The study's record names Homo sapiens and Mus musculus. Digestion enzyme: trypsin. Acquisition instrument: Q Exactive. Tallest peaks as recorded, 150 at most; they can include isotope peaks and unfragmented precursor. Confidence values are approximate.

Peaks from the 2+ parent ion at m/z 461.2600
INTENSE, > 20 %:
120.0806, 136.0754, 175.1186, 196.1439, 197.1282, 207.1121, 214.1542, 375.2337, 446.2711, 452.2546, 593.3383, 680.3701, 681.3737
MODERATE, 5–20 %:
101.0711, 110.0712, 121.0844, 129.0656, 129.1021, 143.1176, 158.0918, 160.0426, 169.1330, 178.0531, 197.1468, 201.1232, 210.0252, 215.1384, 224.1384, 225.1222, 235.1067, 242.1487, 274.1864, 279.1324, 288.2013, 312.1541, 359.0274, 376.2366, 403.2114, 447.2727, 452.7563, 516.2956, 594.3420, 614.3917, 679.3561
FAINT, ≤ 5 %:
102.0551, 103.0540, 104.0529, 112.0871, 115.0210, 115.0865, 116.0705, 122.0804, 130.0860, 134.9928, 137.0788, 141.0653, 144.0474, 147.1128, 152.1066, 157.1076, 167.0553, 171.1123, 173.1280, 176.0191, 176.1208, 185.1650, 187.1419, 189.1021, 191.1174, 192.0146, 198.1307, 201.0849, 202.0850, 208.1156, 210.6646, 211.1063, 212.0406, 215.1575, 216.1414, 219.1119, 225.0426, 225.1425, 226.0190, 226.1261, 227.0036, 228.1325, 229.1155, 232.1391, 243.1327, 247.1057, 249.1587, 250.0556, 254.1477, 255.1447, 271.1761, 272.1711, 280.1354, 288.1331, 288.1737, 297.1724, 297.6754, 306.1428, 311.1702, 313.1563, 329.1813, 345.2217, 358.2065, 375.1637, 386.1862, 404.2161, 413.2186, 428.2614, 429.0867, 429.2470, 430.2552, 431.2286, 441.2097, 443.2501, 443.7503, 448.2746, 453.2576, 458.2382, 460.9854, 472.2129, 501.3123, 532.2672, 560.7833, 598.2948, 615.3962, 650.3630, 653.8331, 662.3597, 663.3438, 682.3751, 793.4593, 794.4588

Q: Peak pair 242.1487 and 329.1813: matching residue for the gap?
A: Peak-to-peak difference 87.0326; matches serine (S), residue mass 87.0320.

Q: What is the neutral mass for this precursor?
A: Computed: 920.505 Da. Method: (m/z − 1.00728) × 2.

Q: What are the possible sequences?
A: QISFASLR
Certainty: 0.99

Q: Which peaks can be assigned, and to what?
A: a(1) at 101.0711, imm. R-NH3 at 112.0871, imm. F at 120.0806, imm. F isotope at 121.0844, y(1)-H2O at 157.1076, y(1)-NH3 at 158.0918, internal-IS-CO at 173.1280, y(1) at 175.1186, y(1) isotope at 176.1208, internal-FA-CO at 191.1174, internal-IS at 201.1232, internal-SF-CO at 207.1121, internal-SF-CO isotope at 208.1156, a(2) at 214.1542, a(2) isotope at 215.1575, internal-FA at 219.1119, b(2)-H2O at 224.1384, b(2)-NH3 at 225.1222, b(2)-H2O isotope at 225.1425, b(2)-NH3 isotope at 226.1261, internal-SF at 235.1067, b(2) at 242.1487, y(2)-NH3 at 271.1761, internal-SFA-H2O at 288.1331, y(2) at 288.2013, y(5)++ at 297.1724, y(5)++ isotope at 297.6754, internal-SFA at 306.1428, b(3)-H2O at 311.1702, b(3)-NH3 at 312.1541, b(3)-NH3 isotope at 313.1563, b(3) at 329.1813, y(3)-NH3 at 358.2065, y(3) at 375.2337, y(3) isotope at 376.2366, y(4)-H2O at 428.2614, y(4)-NH3 at 429.2470, y(4) at 446.2711, y(4) isotope at 447.2727, y(4) 2nd isotope at 448.2746, precursor-H2O++ at 452.2546, precursor-H2O++ isotope at 452.7563, precursor-H2O++ 2nd isotope at 453.2576, b(4)-H2O at 458.2382, y(5) at 593.3383, y(5) isotope at 594.3420, y(6)-H2O at 662.3597, y(6)-NH3 at 663.3438, y(6) at 680.3701, y(6) isotope at 681.3737, y(6) 2nd isotope at 682.3751, y(7) at 793.4593, y(7) isotope at 794.4588

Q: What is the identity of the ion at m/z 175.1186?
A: The ion y(1) accounts for m/z 175.1186: the last residue (R), charge 1+.

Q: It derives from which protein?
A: Mitochondrial brown fat uncoupling protein 1 (Ucp1, P12242, Mus musculus), residues 85 to 92.

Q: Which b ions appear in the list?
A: b2 and b3.